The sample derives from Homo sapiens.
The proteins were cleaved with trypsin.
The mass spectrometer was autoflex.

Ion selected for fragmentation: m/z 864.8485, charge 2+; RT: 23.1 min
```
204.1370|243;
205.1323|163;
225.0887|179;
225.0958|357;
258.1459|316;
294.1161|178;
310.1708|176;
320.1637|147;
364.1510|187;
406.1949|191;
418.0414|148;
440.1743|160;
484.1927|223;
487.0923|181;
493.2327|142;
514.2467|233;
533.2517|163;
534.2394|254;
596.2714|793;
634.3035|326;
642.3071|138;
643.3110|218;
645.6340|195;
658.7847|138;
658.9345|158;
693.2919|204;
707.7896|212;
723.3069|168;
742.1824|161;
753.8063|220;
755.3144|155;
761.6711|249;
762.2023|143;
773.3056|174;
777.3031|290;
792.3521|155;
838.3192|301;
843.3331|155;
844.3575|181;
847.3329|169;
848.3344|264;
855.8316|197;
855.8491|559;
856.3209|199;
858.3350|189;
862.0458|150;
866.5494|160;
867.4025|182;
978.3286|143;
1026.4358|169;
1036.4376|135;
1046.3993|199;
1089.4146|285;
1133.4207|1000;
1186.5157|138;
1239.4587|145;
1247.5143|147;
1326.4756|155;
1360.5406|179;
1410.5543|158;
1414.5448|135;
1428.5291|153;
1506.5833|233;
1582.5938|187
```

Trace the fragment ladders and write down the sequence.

The 2+ precursor ion, m/z 864.8485, has neutral mass 1727.682 Da.

The y ladder begins at 19.018 (water plus a proton) and is read from the C-terminus:
y2 204.1370: +185.1192 = a gap that fits G + K (order open)
y4 406.1949: +202.0579 = a gap that fits A + M, or D + S (order open)
y5 493.2327: +87.0378 = S
y7 755.3144: +262.0817 = a gap that fits D + F, or D + M(+15.99), or M + M (order open)
y9 1046.3993: +291.0849 = a gap that fits C(+57.02) + M (order open)
y10 1133.4207: +87.0214 = S
y12 1360.5406: +227.1199 = a gap that fits A + R, or L/I + N, or Q + V (order open)
The gap from the last y ion to the whole peptide (MH+) is 368.15, which corresponds to an unread stretch

b ladder from the N-terminus, baseline proton = 1.007:
b2 225.0958: +224.0885 = a gap that fits H + S (order open)
b ion 596.2714: +371.1756 = an unread stretch
b ion 843.3331: +247.0617 = a gap that fits C(+57.02) + S (order open)
b ion 1089.4146: +246.0815 = a gap that fits D + M (order open)
b ion 1410.5543: +321.1397 = an unread stretch
b ion 1582.5938: +172.0395 = a gap that fits D + G (order open)
Last b ion to whole peptide (MH+, less water): 128.09 = K

Given the precursor mass, the b ion at 225.0958 and the y ion at 1360.5406 break bonds that are 144.06 apart: a gap that fits G + S (order open)
Given the precursor mass, the b ion at 843.3331 and the y ion at 1046.3993 break bonds that are 160.04 apart: C(+57.02)
Given the precursor mass, the b ion at 843.3331 and the y ion at 755.3144 break bonds that are 131.05 apart: M
Given the precursor mass, the b ion at 1089.4146 and the y ion at 755.3144 break bonds that are 115.03 apart: D
Given the precursor mass, the b ion at 1089.4146 and the y ion at 493.2327 break bonds that are 147.05 apart: F
Given the precursor mass, the b ion at 1410.5543 and the y ion at 406.1949 break bonds that are 87.05 apart: S
Given the precursor mass, the b ion at 1410.5543 and the y ion at 204.1370 break bonds that are 115.01 apart: an unread stretch
Given the precursor mass, the b ion at 1582.5938 and the y ion at 204.1370 break bonds that are 57.03 apart: G

Sequence with mass gaps: {224.0885}{144.06}{227.1199}SC[+57.0215]MDFSS{115.01}GK.

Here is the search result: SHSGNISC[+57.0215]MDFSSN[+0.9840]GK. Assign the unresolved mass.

- SH: calculated 224.091, observed 224.0885
- SG: calculated 144.053, observed 144.06
- NI: calculated 227.127, observed 227.1199
- N[+0.9840]: calculated 115.027, observed 115.01
The peptide's calculated mass is 1727.688 Da.

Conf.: high
Labelled peaks:
m/z 204.14: y(2)
m/z 406.19: y(4)
m/z 493.23: y(5)
m/z 755.31: y(7)
m/z 1046.40: y(9)
m/z 1133.42: y(10)
m/z 1360.54: y(12)
m/z 225.10: b(2)
m/z 596.27: b(6)
m/z 843.33: b(8)
m/z 1089.41: b(10)
m/z 1410.55: b(13)
m/z 1582.59: b(15)
m/z 294.12: b(3)-H2O
m/z 855.85: prec-H2O++
m/z 856.32: prec-NH3++